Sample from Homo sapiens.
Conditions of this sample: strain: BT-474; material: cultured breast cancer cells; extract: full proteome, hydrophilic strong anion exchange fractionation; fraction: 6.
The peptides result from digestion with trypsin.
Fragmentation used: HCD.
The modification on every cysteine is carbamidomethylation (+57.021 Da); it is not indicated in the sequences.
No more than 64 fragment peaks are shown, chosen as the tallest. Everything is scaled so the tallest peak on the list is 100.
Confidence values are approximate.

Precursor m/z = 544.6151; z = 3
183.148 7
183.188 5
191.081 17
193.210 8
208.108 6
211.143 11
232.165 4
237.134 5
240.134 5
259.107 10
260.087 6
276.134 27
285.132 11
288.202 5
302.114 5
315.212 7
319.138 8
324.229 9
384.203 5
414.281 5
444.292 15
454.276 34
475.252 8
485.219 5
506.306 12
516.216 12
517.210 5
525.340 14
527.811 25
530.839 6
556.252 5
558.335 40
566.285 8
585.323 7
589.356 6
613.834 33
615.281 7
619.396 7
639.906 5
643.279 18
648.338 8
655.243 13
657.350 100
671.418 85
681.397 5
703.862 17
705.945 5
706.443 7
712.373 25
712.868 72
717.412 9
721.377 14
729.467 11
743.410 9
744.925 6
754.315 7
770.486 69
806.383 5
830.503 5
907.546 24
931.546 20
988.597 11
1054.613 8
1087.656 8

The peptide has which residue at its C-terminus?
Arginine (R)

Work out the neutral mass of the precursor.
First m/z − 1.00728, then × 3: 1630.823 Da.

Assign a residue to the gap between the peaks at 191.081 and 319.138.
The spacing of 128.057 matches glutamine (Q), whose residue mass is 128.059.

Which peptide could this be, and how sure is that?
[+43.0058]-FQSGDFHVINGVLR
Assignment confidence: 99%

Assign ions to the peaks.
288.202 = y2, 444.292 = y4, 558.335 = y5, 671.418 = y6, 770.486 = y7, 907.546 = y8, 454.276 = y8++, 1054.613 = y9, 527.811 = y9++, 585.323 = y10++, 613.834 = y11++, 657.350 = y12++, 721.377 = y13++, 191.081 = b1, 319.138 = b2, 648.338 = y12-H2O++, 712.373 = y13-H2O++, 712.868 = y13-NH3++, 302.114 = b2-NH3, 237.134 = internal-HV, 260.087 = internal-SGD, 285.132 = internal-FH, 384.203 = internal-FHV